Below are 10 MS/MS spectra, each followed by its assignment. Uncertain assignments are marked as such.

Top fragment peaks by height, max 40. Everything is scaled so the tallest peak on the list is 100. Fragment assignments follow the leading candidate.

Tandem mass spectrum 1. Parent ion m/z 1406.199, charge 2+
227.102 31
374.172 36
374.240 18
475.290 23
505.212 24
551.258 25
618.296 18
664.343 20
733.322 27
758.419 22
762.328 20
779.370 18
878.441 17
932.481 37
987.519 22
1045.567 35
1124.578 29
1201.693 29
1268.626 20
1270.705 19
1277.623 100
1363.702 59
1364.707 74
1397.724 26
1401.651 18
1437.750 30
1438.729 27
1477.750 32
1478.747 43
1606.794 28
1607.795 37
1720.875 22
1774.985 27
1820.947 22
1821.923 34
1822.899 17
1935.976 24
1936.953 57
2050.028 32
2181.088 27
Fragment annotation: 374.240: y_4, 475.290: y_5, 987.519: y_9, 1124.578: y_10, 1363.702: y_13, 1478.747: y_14, 1607.795: y_15, 1720.875: y_16, 1821.923: y_17, 1936.953: y_18, 2050.028: y_19, 2181.088: y_20, 1277.623: y_23(2+), 762.328: b_6, 1268.626: y_23-H2O(2+), 227.102: internal PE, 374.172: internal PEF, 505.212: internal PEFM, 618.296: internal PEFMI, 1364.707: y_13 iso1
First choice: WAPEFMIDTLEN(+0.98)PAAHTFTYTGLGK (prob. 85%)
Theoretical neutral mass: 2810.3262 Da | Species: Homo sapiens

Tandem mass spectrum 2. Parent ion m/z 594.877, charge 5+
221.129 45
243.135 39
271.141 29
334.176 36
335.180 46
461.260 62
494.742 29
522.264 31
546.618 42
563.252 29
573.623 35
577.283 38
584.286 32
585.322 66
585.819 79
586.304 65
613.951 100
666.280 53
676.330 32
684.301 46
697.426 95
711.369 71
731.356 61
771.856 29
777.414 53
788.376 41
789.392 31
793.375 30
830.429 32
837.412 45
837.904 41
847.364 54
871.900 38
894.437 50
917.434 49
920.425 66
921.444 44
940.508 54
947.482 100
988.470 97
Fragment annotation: 771.856: y_12(2+), 871.900: y_14(2+), 920.425: y_15(2+), 613.951: y_15(3+), 684.301: b_6, 847.364: b_7
First choice: QATYGYYLGNPAEFHDSSDH(+57.02)HTFKK (prob. 10%) / QATYGYYLGNPAEFHDSSDHH(+57.02)TFKK (prob. 10%) / QATYGYYLGNPAEFH(+57.02)DSSDHHTFKK (prob. 10%)

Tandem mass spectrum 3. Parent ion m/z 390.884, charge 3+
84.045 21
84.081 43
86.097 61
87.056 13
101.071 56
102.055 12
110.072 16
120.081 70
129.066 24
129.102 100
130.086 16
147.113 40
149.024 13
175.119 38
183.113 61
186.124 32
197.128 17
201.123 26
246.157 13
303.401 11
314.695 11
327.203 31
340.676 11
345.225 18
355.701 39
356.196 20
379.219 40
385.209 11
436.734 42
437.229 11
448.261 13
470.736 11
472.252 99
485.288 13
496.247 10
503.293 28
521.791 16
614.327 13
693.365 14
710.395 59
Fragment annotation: 175.119: y_1, 246.157: y_2, 345.225: y_3, 485.288: y_5, 710.395: y_7, 355.701: y_7(2+), 448.261: y_9(2+), 521.791: y_10(2+), 129.066: b_2, 693.365: y_7-NH3, 101.071: a_2, 385.209: precursor-NH3(3+), 84.045: immonium Q-NH3, 84.081: immonium K-NH3, 120.081: immonium F
First choice: GAFGKPQGT(-18.01)VAR (prob. 50%)

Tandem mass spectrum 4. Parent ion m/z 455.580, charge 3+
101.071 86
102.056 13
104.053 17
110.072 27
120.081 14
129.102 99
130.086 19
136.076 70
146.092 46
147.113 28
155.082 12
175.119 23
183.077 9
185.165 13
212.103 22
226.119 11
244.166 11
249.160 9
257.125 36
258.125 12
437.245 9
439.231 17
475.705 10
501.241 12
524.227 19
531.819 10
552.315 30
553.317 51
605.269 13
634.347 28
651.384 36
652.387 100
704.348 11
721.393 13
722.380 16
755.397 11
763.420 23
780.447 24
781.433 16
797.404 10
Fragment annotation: 147.113: y_1, 722.380: y_5, 531.819: y_8(2+), 129.102: y_1-H2O, 130.086: y_1-NH3, 104.053: immonium M, 110.072: immonium H, 120.081: immonium F
First choice: NGMVLKPH(+57.02)FHK (prob. 20%) / NGMVLKPHFH(+57.02)K (prob. 20%)

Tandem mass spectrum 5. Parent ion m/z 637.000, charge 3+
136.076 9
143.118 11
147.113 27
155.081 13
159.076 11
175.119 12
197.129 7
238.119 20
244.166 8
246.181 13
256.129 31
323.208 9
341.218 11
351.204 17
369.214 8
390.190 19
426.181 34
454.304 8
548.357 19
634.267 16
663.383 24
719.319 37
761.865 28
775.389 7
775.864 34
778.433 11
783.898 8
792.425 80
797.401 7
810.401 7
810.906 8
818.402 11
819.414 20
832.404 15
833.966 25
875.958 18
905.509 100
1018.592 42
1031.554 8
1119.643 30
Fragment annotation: 147.113: y_1, 246.181: y_2, 783.898: y_13(2+), 819.414: y_14(2+), 875.958: y_15(2+), 159.076: b_2, 775.389: y_13-NH3(2+), 810.401: y_14-H2O(2+), 810.906: y_14-NH3(2+), 244.166: a_3
First choice: SALANQIDWTEIGLIVK with a potassium ion in place of a proton (+37.956 Da); the site is not settled (prob. 40%)

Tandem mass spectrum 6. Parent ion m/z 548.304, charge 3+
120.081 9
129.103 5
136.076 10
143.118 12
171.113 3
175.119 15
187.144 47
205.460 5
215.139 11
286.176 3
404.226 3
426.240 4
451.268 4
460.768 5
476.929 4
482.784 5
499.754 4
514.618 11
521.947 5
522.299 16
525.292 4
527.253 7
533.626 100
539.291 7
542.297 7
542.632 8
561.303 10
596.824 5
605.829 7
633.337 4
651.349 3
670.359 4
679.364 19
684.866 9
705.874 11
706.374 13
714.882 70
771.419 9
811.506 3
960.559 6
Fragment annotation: 175.119: y_1, 451.268: y_3, 522.299: y_4, 499.754: y_8(2+), 605.829: y_10(2+), 679.364: y_11(2+), 714.882: y_12(2+), 771.419: y_13(2+), 514.618: y_13(3+), 215.139: b_2, 286.176: b_3, 596.824: y_10-H2O(2+), 670.359: y_11-H2O(2+), 705.874: y_12-H2O(2+), 706.374: y_12-NH3(2+), 187.144: a_2, 542.297: precursor-H2O(3+), 542.632: precursor-NH3(3+), 120.081: immonium F, 136.076: immonium Y
First choice: TLAFLVPVLEALYR with a potassium ion in place of a proton (+37.956 Da) (unlocalised) (prob. 90%)
Species: Homo sapiens

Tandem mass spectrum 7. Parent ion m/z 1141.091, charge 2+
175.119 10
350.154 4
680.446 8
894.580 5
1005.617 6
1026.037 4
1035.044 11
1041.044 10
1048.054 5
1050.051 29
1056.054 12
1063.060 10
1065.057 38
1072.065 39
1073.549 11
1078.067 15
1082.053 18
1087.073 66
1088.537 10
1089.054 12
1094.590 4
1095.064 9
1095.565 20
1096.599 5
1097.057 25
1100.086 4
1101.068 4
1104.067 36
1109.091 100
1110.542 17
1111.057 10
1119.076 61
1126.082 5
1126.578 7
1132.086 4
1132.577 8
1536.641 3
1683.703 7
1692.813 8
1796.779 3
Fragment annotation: no ion series assigned
First choice: unknown

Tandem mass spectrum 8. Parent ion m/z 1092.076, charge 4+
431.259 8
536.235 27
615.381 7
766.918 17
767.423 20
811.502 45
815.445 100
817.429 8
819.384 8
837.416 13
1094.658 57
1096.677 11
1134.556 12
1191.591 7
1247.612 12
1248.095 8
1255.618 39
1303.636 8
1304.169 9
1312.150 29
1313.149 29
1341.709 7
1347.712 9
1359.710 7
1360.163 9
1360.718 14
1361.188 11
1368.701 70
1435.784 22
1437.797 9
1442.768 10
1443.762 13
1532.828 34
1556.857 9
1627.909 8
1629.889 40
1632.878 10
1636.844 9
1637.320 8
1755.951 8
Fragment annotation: 431.259: y_4, 615.381: y_6, 811.502: y_8, 1094.658: y_11, 1435.784: y_14, 1532.828: y_15, 766.918: y_15(2+), 1629.889: y_16, 815.445: y_16(2+), 1134.556: b_19(2+), 1255.618: b_21(2+), 1312.150: b_22(2+), 1368.701: b_23(2+), 1303.636: b_22-NH3(2+), 1359.710: b_23-H2O(2+), 1360.163: b_23-NH3(2+), 536.235: internal PPPED, 767.423: y_15(2+) iso1
First choice: VNLSQDLEHQLQNIIQELNLEILPPPEDPSVPVALNIGK plus a calcium ion in place of two protons (+37.947 Da), site not determined (prob. 40%)

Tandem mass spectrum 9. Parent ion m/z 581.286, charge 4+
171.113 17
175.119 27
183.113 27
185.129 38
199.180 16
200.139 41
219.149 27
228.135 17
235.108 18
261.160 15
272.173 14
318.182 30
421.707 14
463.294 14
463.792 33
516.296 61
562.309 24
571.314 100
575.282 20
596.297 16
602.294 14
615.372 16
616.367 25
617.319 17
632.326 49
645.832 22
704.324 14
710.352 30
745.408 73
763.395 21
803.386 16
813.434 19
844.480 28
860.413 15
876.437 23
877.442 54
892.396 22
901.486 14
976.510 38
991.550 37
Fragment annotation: 175.119: y_1, 596.297: y_9(2+), 645.832: y_10(2+), 710.352: y_11(2+), 803.386: y_12(2+), 860.413: y_13(2+), 228.135: b_2, 200.139: a_2
First choice: QVDFLNWEVTDH(+57.02)NLHELR (prob. 15%) / QVDFLNWEVTDHNLH(+57.02)ELR (prob. 15%) / QVDFLNWEVTDHNLHE(+57.02)LR (prob. 5%)

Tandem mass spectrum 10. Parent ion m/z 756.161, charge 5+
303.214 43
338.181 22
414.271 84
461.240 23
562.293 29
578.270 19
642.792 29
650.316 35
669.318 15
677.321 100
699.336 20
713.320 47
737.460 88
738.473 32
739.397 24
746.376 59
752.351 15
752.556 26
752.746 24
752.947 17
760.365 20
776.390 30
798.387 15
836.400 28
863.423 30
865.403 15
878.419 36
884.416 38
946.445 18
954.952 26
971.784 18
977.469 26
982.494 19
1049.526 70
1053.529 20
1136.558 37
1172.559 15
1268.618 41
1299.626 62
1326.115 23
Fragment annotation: 303.214: y_2, 562.293: y_5, 677.321: y_6, 776.390: y_7, 863.423: y_8, 977.469: y_9, 836.400: y_23(3+), 752.556: precursor-H2O(5+), 752.746: precursor-NH3(5+), 752.947: precursor-NH3(5+) iso1
First choice: RPLGFGSC(+57.02)HEELYSSRP(+15.99)YGALDSGFNSVDSGDKR (prob. 10%) / RP(+15.99)LGFGSC(+57.02)HEELYSSRPYGALDSGFNSVDSGDKR (prob. 10%) / RPLGFGSC(+57.02)H(+15.99)EELYSSRPYGALDSGFNSVDSGDKR (prob. 5%)

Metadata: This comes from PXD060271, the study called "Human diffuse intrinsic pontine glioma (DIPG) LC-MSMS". Organism: Homo sapiens. The study examines how H3.3K27M oncohistones drive CREB5/ID1 expression to sustain stem-like states in diffuse intrinsic pontine glioma (DIPG) cells, and how CREB5 works with the chromatin remodeler BRG1. This dataset is an anti-Flag immunoprecipitation mass spectrometry experiment in DIPG cells, comparing a Flag-tagged bait with an empty vector control. Cleaved with trypsin. Peptides were fragmented with HCD and the spectra were recorded on Q Exactive HF.